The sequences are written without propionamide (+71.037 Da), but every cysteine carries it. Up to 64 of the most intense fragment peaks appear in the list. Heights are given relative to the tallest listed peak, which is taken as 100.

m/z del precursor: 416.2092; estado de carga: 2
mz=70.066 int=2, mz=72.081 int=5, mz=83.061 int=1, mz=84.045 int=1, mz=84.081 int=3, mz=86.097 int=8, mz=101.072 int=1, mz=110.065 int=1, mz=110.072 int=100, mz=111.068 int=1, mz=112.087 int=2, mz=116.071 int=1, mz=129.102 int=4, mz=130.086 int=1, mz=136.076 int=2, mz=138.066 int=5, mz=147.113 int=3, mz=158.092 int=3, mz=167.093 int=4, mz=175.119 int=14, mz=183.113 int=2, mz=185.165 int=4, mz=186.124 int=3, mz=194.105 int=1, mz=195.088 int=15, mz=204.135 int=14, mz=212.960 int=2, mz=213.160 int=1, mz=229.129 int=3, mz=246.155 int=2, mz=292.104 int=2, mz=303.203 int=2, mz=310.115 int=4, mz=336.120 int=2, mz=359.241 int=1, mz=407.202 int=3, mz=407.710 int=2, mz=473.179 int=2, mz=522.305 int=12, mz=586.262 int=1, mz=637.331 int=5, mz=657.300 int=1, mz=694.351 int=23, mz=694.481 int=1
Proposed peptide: HGDYLAR (near certain, 99%)
Modified residues: none
Chemical formula: C36H54N12O11
Calculated mass: 830.4035 Da
Mass error: +0.4 ppm
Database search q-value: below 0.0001
Source protein: Acyl-CoA dehydrogenase family member 10 (LOC511425, A0AAA9TJ26)
Location: 480-486
Measured neutral mass: 830.404 Da
Order not shown by the fragments: none
What each peak is:
mz,ion
86.097,imm(L/I)
110.072,imm(H)
112.087,imm(R-NH3)
136.076,imm(Y)
158.092,y1-NH3
167.093,a2
175.119,y1
195.088,b2
229.129,y2-NH3
246.155,y2
292.104,b3-H2O
310.115,b3
336.120,int(GDY)
359.241,y3
407.202,parent-H2O^2
473.179,b4
522.305,y4
586.262,b5
637.331,y5
657.300,b6
694.351,y6

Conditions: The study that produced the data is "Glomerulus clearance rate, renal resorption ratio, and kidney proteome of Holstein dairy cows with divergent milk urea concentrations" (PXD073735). Biological source: Bos taurus. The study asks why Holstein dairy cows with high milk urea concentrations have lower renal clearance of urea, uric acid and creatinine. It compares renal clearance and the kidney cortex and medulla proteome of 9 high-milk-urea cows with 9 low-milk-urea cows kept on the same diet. Conditions of this sample: strain: German Holstein; material: kidney cortex and medulla; medium: total mixed ration, 15% crude protein. Protein cleavage by trypsin. Note that the instrument was Q Exactive HF.